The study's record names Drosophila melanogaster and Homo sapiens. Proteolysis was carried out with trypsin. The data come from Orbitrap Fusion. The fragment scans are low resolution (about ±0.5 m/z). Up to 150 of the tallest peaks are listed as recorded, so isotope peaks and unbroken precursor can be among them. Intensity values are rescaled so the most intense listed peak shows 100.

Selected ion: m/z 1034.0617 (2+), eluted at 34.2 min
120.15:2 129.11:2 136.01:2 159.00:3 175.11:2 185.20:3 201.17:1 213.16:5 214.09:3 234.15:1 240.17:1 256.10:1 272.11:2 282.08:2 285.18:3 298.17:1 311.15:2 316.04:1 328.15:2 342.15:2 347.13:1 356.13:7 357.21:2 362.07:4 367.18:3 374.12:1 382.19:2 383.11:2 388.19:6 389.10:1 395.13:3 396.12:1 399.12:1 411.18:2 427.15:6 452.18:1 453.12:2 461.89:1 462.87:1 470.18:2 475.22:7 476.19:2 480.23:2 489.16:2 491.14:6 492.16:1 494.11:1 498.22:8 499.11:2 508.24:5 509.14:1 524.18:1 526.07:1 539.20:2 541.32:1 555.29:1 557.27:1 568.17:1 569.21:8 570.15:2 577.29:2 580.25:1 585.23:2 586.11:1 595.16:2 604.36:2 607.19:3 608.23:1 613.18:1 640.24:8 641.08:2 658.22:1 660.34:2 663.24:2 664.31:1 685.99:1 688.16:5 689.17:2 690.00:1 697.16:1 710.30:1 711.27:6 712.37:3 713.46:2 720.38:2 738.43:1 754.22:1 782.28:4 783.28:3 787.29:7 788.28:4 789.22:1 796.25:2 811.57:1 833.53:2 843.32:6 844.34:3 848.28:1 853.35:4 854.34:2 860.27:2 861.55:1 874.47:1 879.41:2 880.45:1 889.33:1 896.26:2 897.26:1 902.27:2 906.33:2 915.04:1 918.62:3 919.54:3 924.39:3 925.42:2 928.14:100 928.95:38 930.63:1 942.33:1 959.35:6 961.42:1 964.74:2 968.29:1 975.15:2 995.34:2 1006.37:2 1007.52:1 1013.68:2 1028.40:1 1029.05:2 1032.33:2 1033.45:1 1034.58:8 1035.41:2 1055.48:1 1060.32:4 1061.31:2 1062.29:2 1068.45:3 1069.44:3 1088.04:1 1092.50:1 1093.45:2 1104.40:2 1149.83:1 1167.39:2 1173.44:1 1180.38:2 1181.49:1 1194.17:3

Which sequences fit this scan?
VLPPSLLSSLTGDVPSMTPR
Estimated probability: 0.99

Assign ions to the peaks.
272.11: y2, 688.16: y6, 787.29: y7, 959.35: y9, 1060.32: y10, 928.14: y18^2, 213.16: b2, 607.19: b6, 356.13: y3-17, 185.20: a2, 282.08: a3, 357.21: y3-17 M+1, 689.17: y6 M+1, 788.28: y7 M+1, 1061.31: y10 M+1

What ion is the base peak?
The annotation at m/z 928.14 is y18^2, which stands for the last 18 residues (PPSLLSSLTGDVPSMTPR), charge 2+.

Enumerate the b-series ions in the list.
b2 and b6.

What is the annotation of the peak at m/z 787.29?
That peak, m/z 787.29, is y7: the last 7 residues (VPSMTPR), charge 1+.